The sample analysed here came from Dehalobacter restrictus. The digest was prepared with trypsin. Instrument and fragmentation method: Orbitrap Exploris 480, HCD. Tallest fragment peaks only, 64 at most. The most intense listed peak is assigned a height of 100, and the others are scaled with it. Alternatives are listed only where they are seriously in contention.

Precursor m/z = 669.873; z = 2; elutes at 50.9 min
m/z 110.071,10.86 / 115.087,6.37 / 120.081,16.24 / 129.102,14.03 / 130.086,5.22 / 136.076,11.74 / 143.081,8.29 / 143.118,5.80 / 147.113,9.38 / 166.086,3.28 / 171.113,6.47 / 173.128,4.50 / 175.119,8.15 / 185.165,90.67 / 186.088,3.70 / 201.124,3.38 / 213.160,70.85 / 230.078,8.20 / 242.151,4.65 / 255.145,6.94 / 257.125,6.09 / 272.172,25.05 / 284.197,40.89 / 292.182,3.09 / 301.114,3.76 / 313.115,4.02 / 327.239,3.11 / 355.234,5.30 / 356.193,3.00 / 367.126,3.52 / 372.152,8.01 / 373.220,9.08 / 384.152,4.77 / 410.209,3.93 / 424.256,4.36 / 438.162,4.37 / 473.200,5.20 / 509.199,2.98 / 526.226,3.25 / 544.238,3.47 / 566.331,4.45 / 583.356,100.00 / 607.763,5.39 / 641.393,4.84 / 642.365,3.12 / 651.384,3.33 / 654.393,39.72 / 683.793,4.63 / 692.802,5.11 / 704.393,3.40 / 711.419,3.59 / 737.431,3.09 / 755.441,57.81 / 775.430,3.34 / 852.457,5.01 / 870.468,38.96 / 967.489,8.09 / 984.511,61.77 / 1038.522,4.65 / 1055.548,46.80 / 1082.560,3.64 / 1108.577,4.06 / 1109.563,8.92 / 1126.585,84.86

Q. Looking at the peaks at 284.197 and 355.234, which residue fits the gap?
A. Spacing 71.037 -> alanine (A), residue mass 71.037.

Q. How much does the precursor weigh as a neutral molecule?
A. 1337.731 Da, which is the difference m/z − 1.00728 multiplied by 2.

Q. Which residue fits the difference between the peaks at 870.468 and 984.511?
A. Spacing 114.043 -> asparagine (N), residue mass 114.043.

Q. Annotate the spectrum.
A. 175.119 = y1 +R; 272.172 = y2 +P; 373.220 = y3 +T; 583.356 = y5 +PL; 654.393 = y6 +A; 755.441 = y7 +T; 870.468 = y8 +D; 984.511 = y9 +N; 1055.548 = y10 +A; 1126.585 = y11 +A; 213.160 = b2 +LV; 284.197 = b3 +A; 355.234 = b4 +A; 255.145 = y2-NH3; 356.193 = y3-NH3; 566.331 = y5-NH3; 737.431 = y7-H2O; 852.457 = y8-H2O; 967.489 = y9-NH3; 1038.522 = y10-NH3; 1108.577 = y11-H2O; 1109.563 = y11-NH3; 185.165 = a2; 327.239 = a4; 115.087 = int(AA-CO); 143.081 = int(AA); 143.118 = int(VA-CO); 171.113 = int(VA); 186.088 = int(AN); 230.078 = int(ND); 242.151 = int(VAA); 257.125 = int(AAN); 301.114 = int(AND); 372.152 = int(AAND)

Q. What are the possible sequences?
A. {"LVAANDTAPLTPR": "very strong"}

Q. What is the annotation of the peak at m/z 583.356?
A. m/z 583.356 represents y5, namely the last 5 residues (PLTPR), charge 1+.

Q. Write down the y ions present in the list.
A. y1, y2, y3, y5, y6, y7, y8, y9, y10 and y11.

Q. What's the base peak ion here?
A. m/z 583.356 = y5; the last 5 residues (PLTPR), charge 1+.